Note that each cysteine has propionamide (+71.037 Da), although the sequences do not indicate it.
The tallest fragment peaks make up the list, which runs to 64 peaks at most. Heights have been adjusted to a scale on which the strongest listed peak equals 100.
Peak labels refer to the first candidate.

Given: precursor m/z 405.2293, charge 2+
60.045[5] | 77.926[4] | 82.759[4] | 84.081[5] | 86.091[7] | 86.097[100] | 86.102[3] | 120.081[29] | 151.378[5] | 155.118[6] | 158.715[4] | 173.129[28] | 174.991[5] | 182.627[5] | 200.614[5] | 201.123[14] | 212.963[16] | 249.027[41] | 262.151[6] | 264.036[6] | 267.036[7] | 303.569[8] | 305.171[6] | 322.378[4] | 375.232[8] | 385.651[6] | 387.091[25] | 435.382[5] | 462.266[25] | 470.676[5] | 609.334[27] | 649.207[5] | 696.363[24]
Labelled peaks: 60.045 (S immonium), 86.097 (L/I immonium), 120.081 (F immonium), 173.129 (a2), 201.123 (b2), 262.151 (y2), 305.171 (y5++), 375.232 (y3), 462.266 (y4), 609.334 (y5), 696.363 (y6)
Potential peptides:
1. LSFSLSR [very strong]
PTMs: none; Monoisotopic mass: 808.4443 Da; Mass error: -0.3 ppm; Bond coverage: 5 of 6; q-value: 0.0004; Organism: Bos taurus

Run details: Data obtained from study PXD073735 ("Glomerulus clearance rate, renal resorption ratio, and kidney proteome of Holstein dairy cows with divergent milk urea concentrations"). Sample source (organism): Bos taurus. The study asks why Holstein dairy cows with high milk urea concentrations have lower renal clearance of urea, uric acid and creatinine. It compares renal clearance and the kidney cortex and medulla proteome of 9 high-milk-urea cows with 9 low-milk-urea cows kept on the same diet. Sample details: strain: German Holstein; material: kidney cortex and medulla; medium: total mixed ration, 15% crude protein. The digestion used trypsin. Spectra were acquired on Q Exactive HF.